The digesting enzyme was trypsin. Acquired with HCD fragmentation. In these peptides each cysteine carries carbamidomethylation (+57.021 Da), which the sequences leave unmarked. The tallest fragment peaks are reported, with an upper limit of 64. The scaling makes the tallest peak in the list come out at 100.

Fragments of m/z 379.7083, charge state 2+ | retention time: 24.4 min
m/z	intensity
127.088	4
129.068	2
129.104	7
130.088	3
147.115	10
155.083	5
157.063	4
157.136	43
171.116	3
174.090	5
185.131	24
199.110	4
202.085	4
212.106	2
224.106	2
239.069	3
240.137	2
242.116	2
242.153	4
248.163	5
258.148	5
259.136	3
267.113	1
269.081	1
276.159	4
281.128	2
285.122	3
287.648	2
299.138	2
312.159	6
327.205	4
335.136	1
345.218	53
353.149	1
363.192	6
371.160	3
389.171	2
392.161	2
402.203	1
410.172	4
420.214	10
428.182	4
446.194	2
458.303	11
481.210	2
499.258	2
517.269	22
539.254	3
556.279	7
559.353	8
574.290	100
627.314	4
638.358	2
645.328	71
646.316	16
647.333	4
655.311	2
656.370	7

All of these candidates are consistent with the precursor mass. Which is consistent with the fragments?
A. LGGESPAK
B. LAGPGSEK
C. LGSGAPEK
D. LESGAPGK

B
The number of matched b and y ions is 3 for A, 11 for B, 5 for C and 2 for D.

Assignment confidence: 0.99
Fragment ions: {"574.290": "y6", "645.328": "y7", "157.136": "a2", "185.131": "b2", "517.269": "y5", "147.115": "y1", "420.214": "y4", "556.279": "y6-H2O", "129.104": "y1-H2O", "363.192": "y3", "155.083": "internal GP", "258.148": "y2-H2O", "127.088": "internal GP-CO", "627.314": "y7-H2O", "242.153": "b3", "276.159": "y2", "130.088": "y1-NH3", "371.160": "internal PGSE", "259.136": "y5(2+)", "224.106": "internal PGS-H2O", "499.258": "y5-H2O", "299.138": "internal GPGS", "287.648": "y6(2+)", "129.068": "internal AG", "242.116": "internal PGS", "212.106": "internal GPG", "402.203": "y4-H2O"}